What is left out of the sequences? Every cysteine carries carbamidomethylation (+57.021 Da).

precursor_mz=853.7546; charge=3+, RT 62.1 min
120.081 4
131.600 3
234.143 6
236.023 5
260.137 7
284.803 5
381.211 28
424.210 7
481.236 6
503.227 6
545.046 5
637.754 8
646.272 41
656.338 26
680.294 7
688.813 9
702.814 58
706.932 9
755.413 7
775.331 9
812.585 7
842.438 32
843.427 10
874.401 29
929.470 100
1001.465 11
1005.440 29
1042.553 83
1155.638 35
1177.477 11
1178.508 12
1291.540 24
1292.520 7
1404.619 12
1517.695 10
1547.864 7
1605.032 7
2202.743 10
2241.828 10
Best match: TWSRDEVMGDNLLLSSVFQFSK - 99%
Calculated monoisotopic mass: 2558.2475 Da
Precursor error: -2.2 ppm
Matched intensity: 82%
Order not fixed by the main ion series: T1-E6, G9-D10, F18-Q19, S21-K22
Peak labels: 120.081: Imm-F | 234.143: y2 | 260.137: a2 | 381.211: y3 | 503.227: b8++ | 637.754: b11-NH3++ | 646.272: b11++ | 656.338: y5 | 702.814: b12++ | 755.413: y6 | 775.331: b6 | 842.438: y7 | 843.427: y15++ | 874.401: b7 | 929.470: y8 | 1005.440: b8 | 1042.553: y9 | 1155.638: y10 | 1177.477: b10 | 1291.540: b11 | 1404.619: b12 | 1517.695: b13

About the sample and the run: In terms of species, the sample is from Homo sapiens. The peptides result from digestion with trypsin. Peptide fragmentation: HCD.